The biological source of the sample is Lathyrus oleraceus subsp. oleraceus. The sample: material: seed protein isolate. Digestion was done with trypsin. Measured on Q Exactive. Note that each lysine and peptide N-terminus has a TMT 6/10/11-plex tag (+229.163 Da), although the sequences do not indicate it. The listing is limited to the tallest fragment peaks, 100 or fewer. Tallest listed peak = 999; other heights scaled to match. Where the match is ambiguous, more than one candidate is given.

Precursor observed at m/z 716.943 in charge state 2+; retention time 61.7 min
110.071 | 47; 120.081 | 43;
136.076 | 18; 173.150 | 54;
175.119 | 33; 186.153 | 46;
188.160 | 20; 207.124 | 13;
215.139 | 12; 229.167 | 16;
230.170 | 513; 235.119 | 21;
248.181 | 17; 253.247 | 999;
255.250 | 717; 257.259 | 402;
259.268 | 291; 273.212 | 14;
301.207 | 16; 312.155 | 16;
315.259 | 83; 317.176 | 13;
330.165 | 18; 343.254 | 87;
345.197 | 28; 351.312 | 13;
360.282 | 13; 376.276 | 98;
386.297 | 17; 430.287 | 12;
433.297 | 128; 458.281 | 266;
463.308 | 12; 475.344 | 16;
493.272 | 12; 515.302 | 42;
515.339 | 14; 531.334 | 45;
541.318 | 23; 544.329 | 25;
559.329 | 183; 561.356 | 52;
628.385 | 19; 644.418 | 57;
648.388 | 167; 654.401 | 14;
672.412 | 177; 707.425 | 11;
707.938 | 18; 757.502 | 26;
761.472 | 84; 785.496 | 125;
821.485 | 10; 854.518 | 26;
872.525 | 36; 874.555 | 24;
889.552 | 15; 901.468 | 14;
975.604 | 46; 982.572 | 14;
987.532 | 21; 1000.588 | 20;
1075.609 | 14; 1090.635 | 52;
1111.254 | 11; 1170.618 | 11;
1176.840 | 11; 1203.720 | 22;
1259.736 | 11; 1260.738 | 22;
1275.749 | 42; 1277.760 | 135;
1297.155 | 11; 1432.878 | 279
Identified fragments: 376.276 y1 +K, 433.297 y2 +G, 561.356 y3 +Q, 648.388 y4 +S, 761.472 y5 +L, 874.555 y6 +L, 975.604 y7 +T, 1090.635 y8 +D, 343.254 b1 +L, 458.281 b2 +D, 559.329 b3 +T, 672.412 b4 +L, 785.496 b5 +L, 872.525 b6 +S, 1000.588 b7 +Q, 544.329 y3-17, 541.318 b3-18, 654.401 b4-18, 854.518 b6-18, 982.572 b7-18, 315.259 a1, 430.287 a2, 531.334 a3, 644.418 a4, 757.502 a5, 707.938 p-18(2+), 1432.878 p, 312.155 internal DTL-18, 330.165 internal DTL, 230.170 tag ion
Peptide call: LDTLLSQGK
How sure: confident
Next best: none in contention
Modified residues: only the fixed ones
Bond coverage: 8 of 8
Protein: UTP--glucose-1-phosphate uridylyltransferase (KIW84_054109, A0A9D4WWS8)
Residues: 211-219
Organism: Pisum sativum
Measured neutral mass: 1431.871 Da
Residues whose order the peaks leave open: none